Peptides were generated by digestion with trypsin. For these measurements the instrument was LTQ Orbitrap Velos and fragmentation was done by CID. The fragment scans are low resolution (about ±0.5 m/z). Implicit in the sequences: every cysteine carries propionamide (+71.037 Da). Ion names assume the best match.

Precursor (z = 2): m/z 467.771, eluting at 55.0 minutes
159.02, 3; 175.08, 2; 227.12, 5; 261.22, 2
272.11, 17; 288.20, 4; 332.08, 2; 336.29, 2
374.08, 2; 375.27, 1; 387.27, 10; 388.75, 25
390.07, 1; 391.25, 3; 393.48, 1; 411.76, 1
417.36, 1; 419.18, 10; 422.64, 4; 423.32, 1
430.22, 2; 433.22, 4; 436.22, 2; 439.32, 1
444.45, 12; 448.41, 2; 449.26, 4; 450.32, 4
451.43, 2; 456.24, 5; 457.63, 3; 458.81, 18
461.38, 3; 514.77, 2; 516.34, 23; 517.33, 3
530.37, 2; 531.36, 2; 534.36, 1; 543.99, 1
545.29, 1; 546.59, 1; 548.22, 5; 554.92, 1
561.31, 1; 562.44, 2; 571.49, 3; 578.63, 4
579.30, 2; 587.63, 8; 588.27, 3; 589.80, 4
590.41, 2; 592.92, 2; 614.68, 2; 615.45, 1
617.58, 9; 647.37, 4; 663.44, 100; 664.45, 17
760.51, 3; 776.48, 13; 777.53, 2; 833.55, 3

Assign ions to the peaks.
y1 +R at 175.08; y2 +L at 288.20; y3 +V at 387.27; y4 +E at 516.34; y5 +F at 663.44; y6 +I at 776.48; y6++ at 388.75; y7 +G at 833.55; b2 +TG at 159.02; b3 +I at 272.11; b4 +F at 419.18; b5 +E at 548.22; b6 +V at 647.37; b7 +L at 760.51; b5-H2O at 530.37; a4 at 391.25; parent-H2O++ at 458.81; y4 isotope at 517.33; y5 isotope at 664.45; y6 isotope at 777.53

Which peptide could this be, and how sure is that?
TGIFEVLR, probability 99%

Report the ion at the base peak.
Peak m/z 663.44 -> y5: the last 5 residues (FEVLR), charge 1+.